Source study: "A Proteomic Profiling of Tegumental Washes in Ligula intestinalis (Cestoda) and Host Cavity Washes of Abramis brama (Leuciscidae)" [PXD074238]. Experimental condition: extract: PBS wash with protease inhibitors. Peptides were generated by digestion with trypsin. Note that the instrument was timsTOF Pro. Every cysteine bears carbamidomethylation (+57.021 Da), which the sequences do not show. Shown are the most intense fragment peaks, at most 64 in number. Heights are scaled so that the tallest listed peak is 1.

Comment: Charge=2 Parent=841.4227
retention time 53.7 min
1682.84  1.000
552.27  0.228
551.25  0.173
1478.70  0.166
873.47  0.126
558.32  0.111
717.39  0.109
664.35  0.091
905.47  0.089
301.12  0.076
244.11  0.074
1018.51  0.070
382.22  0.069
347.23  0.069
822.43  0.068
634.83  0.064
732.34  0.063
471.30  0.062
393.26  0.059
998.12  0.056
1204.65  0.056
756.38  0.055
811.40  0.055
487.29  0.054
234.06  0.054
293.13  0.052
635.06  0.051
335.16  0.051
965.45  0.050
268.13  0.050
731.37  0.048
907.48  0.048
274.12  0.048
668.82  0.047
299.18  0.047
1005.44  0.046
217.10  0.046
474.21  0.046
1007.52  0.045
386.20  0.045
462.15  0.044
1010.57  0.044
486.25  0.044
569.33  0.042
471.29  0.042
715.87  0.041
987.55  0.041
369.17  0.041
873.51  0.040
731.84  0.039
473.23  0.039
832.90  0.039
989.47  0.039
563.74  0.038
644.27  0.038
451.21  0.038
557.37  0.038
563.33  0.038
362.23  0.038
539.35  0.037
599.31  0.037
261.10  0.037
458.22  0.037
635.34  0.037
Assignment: GNELHLWDCPLSLK
Conf.: 99%
Chemical formula: C75H116N20O22S | Theoretical neutral mass: 1680.8294 Da | Bonds covered: 7 of 13 | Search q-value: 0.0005 | Order not fixed by the main ion series: G1-E3, W7-D8, P10-L11, S12-K14
Peak annotations: b3 = 301.12 | y3 = 347.23 | y5-H2O = 539.35 | b5 = 551.25 | y5 = 557.37 | y10 2+ = 634.83 | b6 = 664.35 | y6 = 717.39 | precursor-NH3 2+ = 832.90 | b8 = 965.45 | y8 = 1018.51